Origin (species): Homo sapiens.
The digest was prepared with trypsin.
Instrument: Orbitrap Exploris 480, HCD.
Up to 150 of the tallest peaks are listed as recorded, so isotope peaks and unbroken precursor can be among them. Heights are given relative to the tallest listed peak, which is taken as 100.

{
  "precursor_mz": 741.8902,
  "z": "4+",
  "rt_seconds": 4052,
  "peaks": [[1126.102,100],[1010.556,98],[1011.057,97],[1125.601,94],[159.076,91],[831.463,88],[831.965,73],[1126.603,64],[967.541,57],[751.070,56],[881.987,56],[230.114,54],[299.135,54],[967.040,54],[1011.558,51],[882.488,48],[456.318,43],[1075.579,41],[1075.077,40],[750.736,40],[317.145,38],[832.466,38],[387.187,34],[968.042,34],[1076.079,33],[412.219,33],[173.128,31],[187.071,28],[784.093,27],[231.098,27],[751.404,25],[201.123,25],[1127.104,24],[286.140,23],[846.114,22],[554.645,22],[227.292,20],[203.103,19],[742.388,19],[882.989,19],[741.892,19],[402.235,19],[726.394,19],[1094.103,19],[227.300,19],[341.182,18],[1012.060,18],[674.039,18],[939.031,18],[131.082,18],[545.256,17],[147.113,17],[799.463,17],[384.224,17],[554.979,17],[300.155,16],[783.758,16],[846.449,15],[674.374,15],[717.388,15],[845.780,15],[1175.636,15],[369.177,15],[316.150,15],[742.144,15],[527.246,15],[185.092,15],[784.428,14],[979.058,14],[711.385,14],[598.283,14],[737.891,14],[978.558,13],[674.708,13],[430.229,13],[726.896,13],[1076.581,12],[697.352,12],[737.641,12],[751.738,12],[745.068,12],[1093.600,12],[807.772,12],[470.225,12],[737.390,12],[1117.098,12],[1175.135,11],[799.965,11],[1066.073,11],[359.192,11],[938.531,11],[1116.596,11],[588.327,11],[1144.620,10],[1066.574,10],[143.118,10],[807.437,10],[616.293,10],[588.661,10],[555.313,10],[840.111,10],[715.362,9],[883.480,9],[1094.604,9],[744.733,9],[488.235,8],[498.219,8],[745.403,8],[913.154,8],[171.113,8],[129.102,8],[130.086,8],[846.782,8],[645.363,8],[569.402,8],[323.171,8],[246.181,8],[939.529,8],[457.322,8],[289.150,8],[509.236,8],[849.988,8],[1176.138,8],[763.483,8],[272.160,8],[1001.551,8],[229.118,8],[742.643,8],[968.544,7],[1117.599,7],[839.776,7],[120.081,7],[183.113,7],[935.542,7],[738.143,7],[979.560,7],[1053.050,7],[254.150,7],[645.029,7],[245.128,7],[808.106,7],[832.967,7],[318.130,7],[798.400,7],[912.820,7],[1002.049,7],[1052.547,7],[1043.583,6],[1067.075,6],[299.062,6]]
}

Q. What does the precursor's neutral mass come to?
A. M = (m/z − 1.00728) × 4 = 2963.532 Da.

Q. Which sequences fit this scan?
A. TGASIDAVTESGLTPLHVASFM[Oxidation]GHLPIVK (secure, 99%)

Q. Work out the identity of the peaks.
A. 147.113 y1 +K, 246.181 y2 +V, 456.318 y4 +PI, 569.402 y5 +L, 763.483 y7 +GH, 1144.620 y10 +SFM[Oxidation], 726.394 y13²⁺ +HVA, 831.463 y15²⁺ +PL, 554.645 y15³⁺, 881.987 y16²⁺ +T, 588.327 y16³⁺, 938.531 y17²⁺ +L, 967.040 y18²⁺ +G, 645.029 y18³⁺, 1010.556 y19²⁺ +S, 674.039 y19³⁺, 1075.077 y20²⁺ +E, 1125.601 y21²⁺ +T, 750.736 y21³⁺, 1175.135 y22²⁺ +V, 783.758 y22³⁺, 807.437 y23³⁺ +A, 845.780 y24³⁺ +D, 883.480 y25³⁺ +I, 159.076 b2 +TG, 230.114 b3 +A, 317.145 b4 +S, 430.229 b5 +I, 545.256 b6 +D, 616.293 b7 +A, 715.362 b8 +V, 129.102 y1-H2O, 130.086 y1-NH3, 717.388 y13-H2O²⁺, 799.463 y15-CH4SO²⁺, 849.988 y16-CH4SO²⁺, 978.558 y19-CH4SO²⁺, 1001.551 y19-H2O²⁺, 1066.073 y20-H2O²⁺, 1093.600 y21-CH4SO²⁺, 1116.596 y21-H2O²⁺, 299.135 b4-H2O, 412.219 b5-H2O, 527.246 b6-H2O, 598.283 b7-H2O, 697.352 b8-H2O, 798.400 b9-H2O, 131.082 a2, 289.150 a4, 402.235 a5, 737.390 parent-H2O⁴⁺, 737.641 parent-NH3⁴⁺, 741.892 parent⁴⁺, 143.118 internal AV-CO, 171.113 internal AV, 173.128 internal SI-CO, 183.113 internal SI-H2O, 187.071 internal DA, 201.123 internal SI, 203.103 internal TE-CO, 229.118 internal ID, 231.098 internal TE, 254.150 internal ASI-H2O, 272.160 internal ASI, 286.140 internal DAV, 300.155 internal IDA, 316.150 internal SID, 318.130 internal TES, 359.192 internal SGLT, 387.187 internal ASID, 120.081 F immonium, 457.322 y4 isotope, 554.979 y15³⁺ isotope, 555.313 y15³⁺ 2nd isotope, 588.661 y16³⁺ isotope, 645.363 y18³⁺ isotope, 674.374 y19³⁺ isotope, 674.708 y19³⁺ 2nd isotope, 726.896 y13²⁺ isotope, 737.891 parent-NH3⁴⁺ isotope, 738.143 parent-NH3⁴⁺ 2nd isotope, 742.144 parent⁴⁺ isotope, 742.388 parent⁴⁺ 2nd isotope, 742.643 parent⁴⁺ 3rd isotope, 751.070 y21³⁺ isotope, 751.404 y21³⁺ 2nd isotope, 751.738 y21³⁺ 3rd isotope, 784.093 y22³⁺ isotope, 784.428 y22³⁺ 2nd isotope, 799.965 y15-CH4SO²⁺ isotope, 807.772 y23³⁺ isotope, 808.106 y23³⁺ 2nd isotope, 831.965 y15²⁺ isotope, 832.466 y15²⁺ 2nd isotope, 832.967 y15²⁺ 3rd isotope, 846.114 y24³⁺ isotope, 846.449 y24³⁺ 2nd isotope, 846.782 y24³⁺ 3rd isotope, 882.488 y16²⁺ isotope, 882.989 y16²⁺ 2nd isotope, 939.031 y17²⁺ isotope, 939.529 y17²⁺ 2nd isotope, 967.541 y18²⁺ isotope, 968.042 y18²⁺ 2nd isotope, 968.544 y18²⁺ 3rd isotope, 979.058 y19-CH4SO²⁺ isotope, 979.560 y19-CH4SO²⁺ 2nd isotope, 1002.049 y19-H2O²⁺ isotope, 1011.057 y19²⁺ isotope, 1011.558 y19²⁺ 2nd isotope, 1012.060 y19²⁺ 3rd isotope, 1066.574 y20-H2O²⁺ isotope, 1067.075 y20-H2O²⁺ 2nd isotope, 1075.579 y20²⁺ isotope, 1076.079 y20²⁺ 2nd isotope, 1076.581 y20²⁺ 3rd isotope, 1094.103 y21-CH4SO²⁺ isotope, 1094.604 y21-CH4SO²⁺ 2nd isotope, 1117.098 y21-H2O²⁺ isotope, 1117.599 y21-H2O²⁺ 2nd isotope, 1126.102 y21²⁺ isotope, 1126.603 y21²⁺ 2nd isotope, 1127.104 y21²⁺ 3rd isotope, 1175.636 y22²⁺ isotope, 1176.138 y22²⁺ 2nd isotope